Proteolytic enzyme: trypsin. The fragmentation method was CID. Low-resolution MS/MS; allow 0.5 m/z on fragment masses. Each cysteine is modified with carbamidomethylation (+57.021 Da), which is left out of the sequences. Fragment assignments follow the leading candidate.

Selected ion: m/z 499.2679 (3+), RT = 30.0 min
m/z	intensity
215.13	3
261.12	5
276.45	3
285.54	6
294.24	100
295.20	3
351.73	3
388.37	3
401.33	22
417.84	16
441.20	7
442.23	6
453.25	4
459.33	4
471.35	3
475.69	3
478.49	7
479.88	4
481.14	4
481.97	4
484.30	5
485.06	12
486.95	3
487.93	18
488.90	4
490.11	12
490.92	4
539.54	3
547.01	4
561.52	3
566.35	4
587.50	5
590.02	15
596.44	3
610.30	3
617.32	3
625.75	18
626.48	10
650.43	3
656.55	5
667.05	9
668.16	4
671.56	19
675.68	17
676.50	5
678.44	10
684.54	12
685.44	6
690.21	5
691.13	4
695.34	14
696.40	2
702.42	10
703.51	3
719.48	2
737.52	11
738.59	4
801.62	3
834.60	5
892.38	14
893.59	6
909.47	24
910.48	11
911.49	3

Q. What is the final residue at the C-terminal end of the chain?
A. Lysine (K).

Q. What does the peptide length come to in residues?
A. Its length is 12 residues.

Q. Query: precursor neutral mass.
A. It comes to 1494.782 Da, via (m/z − 1.00728) × 3.

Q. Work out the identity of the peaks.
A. 261.12 = y2 +NK | 587.50 = y5 +VRA | 294.24 = y5++ | 702.42 = y6 +D | 351.73 = y6++ | 539.54 = y9++ +FEV | 590.02 = y10++ +T | 671.56 = y11++ +Y | 566.35 = b4 | 695.34 = b5 +E | 909.47 = b7 +VD | 675.68 = b11++ | 678.44 = b5-NH3 | 401.33 = y7++ or b3-H2O | 696.40 = b5 13C | 703.51 = y6 13C | 910.48 = b7 13C

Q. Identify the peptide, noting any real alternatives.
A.
1. [+26.0157]-KYTFEVDVRANK [0.85]